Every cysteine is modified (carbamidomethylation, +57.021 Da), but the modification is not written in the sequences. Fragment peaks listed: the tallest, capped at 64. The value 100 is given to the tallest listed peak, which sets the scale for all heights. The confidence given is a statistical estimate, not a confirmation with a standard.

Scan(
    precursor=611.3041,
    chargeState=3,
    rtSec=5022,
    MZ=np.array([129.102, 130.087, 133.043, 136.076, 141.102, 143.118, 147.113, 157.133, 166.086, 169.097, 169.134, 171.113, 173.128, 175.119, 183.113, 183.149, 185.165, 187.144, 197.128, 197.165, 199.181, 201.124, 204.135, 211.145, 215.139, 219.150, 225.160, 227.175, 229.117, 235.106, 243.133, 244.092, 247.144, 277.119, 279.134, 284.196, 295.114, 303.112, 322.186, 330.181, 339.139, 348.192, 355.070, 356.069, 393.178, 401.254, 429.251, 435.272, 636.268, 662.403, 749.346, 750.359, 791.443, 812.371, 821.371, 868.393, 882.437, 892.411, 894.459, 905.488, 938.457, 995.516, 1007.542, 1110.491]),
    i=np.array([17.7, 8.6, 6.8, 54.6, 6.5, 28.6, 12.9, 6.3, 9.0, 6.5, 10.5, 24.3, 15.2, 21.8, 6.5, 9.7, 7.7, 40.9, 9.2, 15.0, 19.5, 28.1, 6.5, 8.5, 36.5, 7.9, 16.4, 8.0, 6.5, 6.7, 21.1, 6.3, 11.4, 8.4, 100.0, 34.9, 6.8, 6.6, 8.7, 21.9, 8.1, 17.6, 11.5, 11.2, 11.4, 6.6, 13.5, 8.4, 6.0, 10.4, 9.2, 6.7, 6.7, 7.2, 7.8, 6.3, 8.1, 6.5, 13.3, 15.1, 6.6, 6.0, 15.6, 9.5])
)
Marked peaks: imm C(cam) = 133.043; y1 = 175.119; b9-H2O = 791.443; y7 = 821.371; y8 = 892.411; y10 = 1110.491
What it could be: {"GANAVLPVSMACCLAAAR": "60%", "none of these": "40%"}

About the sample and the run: Sample source (organism): Giardia lamblia ATCC 50803. Recorded for this sample: material: trophozoite cells; medium: TYI-S-33; strain: WB-C6; genotype: parental, metronidazole sensitive. Digestion of the proteins employed trypsin. Mass spectrometer Q Exactive Plus, fragmentation HCD.